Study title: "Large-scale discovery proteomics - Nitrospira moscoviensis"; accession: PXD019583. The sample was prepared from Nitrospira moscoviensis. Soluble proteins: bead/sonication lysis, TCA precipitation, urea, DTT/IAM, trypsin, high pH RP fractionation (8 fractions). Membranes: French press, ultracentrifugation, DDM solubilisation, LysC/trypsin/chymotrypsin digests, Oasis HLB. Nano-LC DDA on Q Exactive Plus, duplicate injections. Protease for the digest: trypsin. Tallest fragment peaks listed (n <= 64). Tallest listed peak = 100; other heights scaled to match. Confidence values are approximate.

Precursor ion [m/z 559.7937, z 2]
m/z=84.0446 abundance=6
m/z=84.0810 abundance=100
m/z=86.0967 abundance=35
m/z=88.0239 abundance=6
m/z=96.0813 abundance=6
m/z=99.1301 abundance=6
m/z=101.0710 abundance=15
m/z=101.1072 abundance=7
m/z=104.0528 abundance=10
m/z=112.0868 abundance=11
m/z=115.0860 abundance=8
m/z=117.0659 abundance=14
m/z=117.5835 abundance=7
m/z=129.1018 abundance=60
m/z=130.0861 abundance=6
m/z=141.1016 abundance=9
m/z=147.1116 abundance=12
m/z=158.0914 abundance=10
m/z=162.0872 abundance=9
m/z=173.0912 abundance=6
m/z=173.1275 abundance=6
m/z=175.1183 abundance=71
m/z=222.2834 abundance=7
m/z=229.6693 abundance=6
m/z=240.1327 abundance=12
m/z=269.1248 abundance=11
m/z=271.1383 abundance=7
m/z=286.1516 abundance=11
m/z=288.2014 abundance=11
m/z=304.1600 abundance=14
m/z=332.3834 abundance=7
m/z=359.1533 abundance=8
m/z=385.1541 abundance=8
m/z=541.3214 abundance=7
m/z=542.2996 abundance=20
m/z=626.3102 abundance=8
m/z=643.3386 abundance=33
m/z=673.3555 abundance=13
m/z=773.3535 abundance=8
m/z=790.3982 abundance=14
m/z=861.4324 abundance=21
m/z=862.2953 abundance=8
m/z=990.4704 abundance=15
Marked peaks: 84.08 -> imm(K-NH3) | 175.12 -> y1 | 86.10 -> imm(L/I) | 643.34 -> y5 | 861.43 -> y7 | 990.47 -> y8 | 790.40 -> y6 | 304.16 -> y2 | 240.13 -> b2-H2O | 112.09 -> imm(R-NH3) | 286.15 -> y2-H2O | 158.09 -> y1-NH3 | 626.31 -> y5-NH3 | 101.11 -> a1 | 84.04 -> imm(E-H2O)
Suggested sequence: KEAFPIEER (prob. 0.99)
Explained intensity: 55%; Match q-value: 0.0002; Observed mass: 1117.573 Da; Residues the ladder does not order: P5-E7